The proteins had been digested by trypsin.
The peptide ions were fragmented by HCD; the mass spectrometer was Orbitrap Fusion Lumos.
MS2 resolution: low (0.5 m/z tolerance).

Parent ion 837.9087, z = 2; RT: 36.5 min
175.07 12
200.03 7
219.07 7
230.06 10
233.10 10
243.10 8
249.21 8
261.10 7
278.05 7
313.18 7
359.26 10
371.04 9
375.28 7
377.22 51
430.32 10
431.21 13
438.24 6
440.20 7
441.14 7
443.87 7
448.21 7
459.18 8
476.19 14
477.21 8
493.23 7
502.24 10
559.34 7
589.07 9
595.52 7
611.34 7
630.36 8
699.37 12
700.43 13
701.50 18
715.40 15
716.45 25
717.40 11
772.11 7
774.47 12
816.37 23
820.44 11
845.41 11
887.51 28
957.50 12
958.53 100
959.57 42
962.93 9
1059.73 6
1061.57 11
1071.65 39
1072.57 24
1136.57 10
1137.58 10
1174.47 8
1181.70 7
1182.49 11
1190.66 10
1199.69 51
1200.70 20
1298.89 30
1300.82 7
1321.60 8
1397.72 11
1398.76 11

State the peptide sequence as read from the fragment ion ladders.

The precursor ion (m/z 837.9087, charge 2+) has a neutral mass of 1673.803 Da.

The y ions, taken from the C-terminus, build up from water plus a proton (19.018):
y1 175.07: +156.05 = R
y3 359.26: +184.19 = maybe A + L/I, or P + S; order not shown
y4 430.32: +71.06 = A
y5 559.34: +129.02 = E
y6 630.36: +71.02 = A
y7 701.50: +71.14 = A
y8 816.37: +114.87 = D
y9 887.51: +71.14 = A
y10 958.53: +71.02 = A
y11 1071.65: +113.12 = L/I
y12 1199.69: +128.04 = K/Q
y13 1298.89: +99.20 = V
Last y ion to MH+: 375.92 = a gap that this step does not resolve

Reading from the N-terminal end, the b series starts at a proton (1.007):
b2 230.06: +229.05 = maybe D + N, or K/Q + T; order not shown
b3 377.22: +147.16 = possibly F, or M(+15.99)
b4 476.19: +98.97 = V
b6 717.40: +241.21 = maybe K/Q + L/I; order not shown

These singly charged ions give only part of the sequence: [229.05 Da][147.16 Da]V(K/Q)LAADAAEA[184.19 Da]R. I and L are not distinguished.

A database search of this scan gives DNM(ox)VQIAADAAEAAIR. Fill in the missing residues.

229.05: DN, 229.070 by calculation
147.16: M(ox), 147.035 by calculation
184.19: AI, 184.121 by calculation
Calculated mass 1673.804 Da; observed 1673.803 Da.

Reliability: almost certain, 99%
Marked peaks: 958.53 [y10] | 377.22 [b3] | 1199.69 [y12] | 959.57 [y10 iso1] | 1071.65 [y11] | 1298.89 [y13] | 887.51 [y9] | 1072.57 [y11 iso1] | 816.37 [y8] | 1200.70 [y12 iso1] | 701.50 [y7] | 476.19 [b4] | 700.43 [b6-NH3] | 957.50 [b9-NH3] | 699.37 [b6-H2O] | 175.07 [y1] | 717.40 [b6] | 230.06 [b2] | 359.26 [y3] | 430.32 [y4] | 459.18 [b4-NH3] | 630.36 [y6] | 1181.70 [y12-H2O] | 448.21 [a4] | 559.34 [y5]